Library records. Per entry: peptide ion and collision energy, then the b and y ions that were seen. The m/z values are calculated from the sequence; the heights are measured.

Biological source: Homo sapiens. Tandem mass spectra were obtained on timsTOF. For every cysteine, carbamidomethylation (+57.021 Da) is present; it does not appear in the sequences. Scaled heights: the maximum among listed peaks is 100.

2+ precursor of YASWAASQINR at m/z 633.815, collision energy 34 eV
235.11	26	b2
289.16	23	y2
322.14	16	b3
402.25	23	y3
508.22	15	b4
530.30	11	y4
579.26	20	b5
617.34	38	y5
650.29	13	b6
688.37	100	y6
759.41	100	y7
945.49	21	y8
1032.52	32	y9
1103.56	9	y10

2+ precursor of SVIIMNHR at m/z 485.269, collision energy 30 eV
300.19	30	b3
413.28	15	b4
426.22	9	y3
557.26	99	y4
670.35	100	y5
783.43	82	y6
795.42	22	b7

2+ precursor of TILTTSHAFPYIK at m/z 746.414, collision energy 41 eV
429.27	83	b4
520.31	100	y4
667.38	27	y5
738.42	19	y6
825.45	49	b8
875.48	48	y7
962.51	20	y8
972.51	99	b9
1063.56	41	y9
1232.63	26	b11
1277.69	30	y11

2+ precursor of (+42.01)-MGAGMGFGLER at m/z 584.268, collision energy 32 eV
231.08	32	b2
302.12	29	b3
304.16	35	y2
359.14	55	b4
474.27	31	y4
490.18	14	b5
547.20	36	b6
621.34	51	y5
678.36	47	y6
694.27	6	b7
809.40	24	y7
866.42	100	y8
937.46	23	y9
994.48	12	y10

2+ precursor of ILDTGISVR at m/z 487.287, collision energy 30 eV
227.18	9	b2
274.19	18	y2
342.20	13	b3
361.22	32	y3
474.30	11	y4
531.32	14	y5
632.37	93	y6
747.40	100	y7
860.48	41	y8

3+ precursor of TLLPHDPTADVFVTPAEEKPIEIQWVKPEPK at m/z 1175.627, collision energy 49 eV
328.22	64	b3
425.28	70	b4
470.26	69	y4
598.36	10	y5
654.34	85	b12++
677.36	50	b6
1009.55	72	y17++
1011.56	76	y8
1109.61	33	y19++
1424.76	100	y25++

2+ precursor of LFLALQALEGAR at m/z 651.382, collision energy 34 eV
374.24	25	b3
545.30	66	y5
744.40	100	y7
857.48	34	y8
928.52	55	y9

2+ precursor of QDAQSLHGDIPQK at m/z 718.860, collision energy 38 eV
275.17	38	y2
315.13	53	b3
372.22	100	y3
443.19	25	b4
485.31	61	y4
530.22	30	b5
643.30	24	b6
657.36	65	y6
780.36	66	b7
794.42	69	y7
837.38	9	b8
907.50	19	y8
952.41	61	b9
994.53	22	y9
1065.50	38	b10
1122.59	19	y10
1162.55	15	b11
1193.63	12	y11
1308.65	14	y12

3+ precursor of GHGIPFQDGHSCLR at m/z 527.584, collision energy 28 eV
252.11	24	b3
365.18	77	y6++
365.19	43	b4
422.69	34	y7++
462.25	33	b5
535.27	45	y4
560.25	29	y9++
608.78	100	y10++
609.31	48	b6
672.32	17	y5
729.35	23	y6
844.37	21	y7

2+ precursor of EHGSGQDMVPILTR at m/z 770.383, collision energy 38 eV
267.11	43	b2
276.17	36	y2
324.13	63	b3
389.25	31	y3
411.16	40	b4
468.18	30	b5
596.24	8	b6
599.39	58	y5
698.46	63	y6
944.52	32	y8
1072.58	46	y9
1151.52	100	b11
1216.64	20	y11
1273.66	52	y12

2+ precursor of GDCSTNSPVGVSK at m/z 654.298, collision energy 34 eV
234.14	71	y2
333.09	100	b3
586.36	84	y6
635.21	43	b6
673.39	51	y7
787.43	50	y8
888.48	41	y9
975.51	31	y10

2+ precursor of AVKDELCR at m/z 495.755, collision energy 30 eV
448.23	34	y3
543.28	46	b5
577.28	25	y4
692.30	100	y5
820.40	67	y6

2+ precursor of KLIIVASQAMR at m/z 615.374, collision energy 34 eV
306.16	24	y2
355.27	23	b3
468.35	37	b4
663.32	100	y6
725.49	23	b7
762.39	47	y7
875.48	21	y8
924.59	39	b9
988.56	41	y9
1055.63	14	b10
1101.64	19	y10

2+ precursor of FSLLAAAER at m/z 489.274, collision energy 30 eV
446.24	57	y4
517.27	38	y5
603.35	51	b6
630.36	100	y6
743.44	61	y7
830.47	90	y8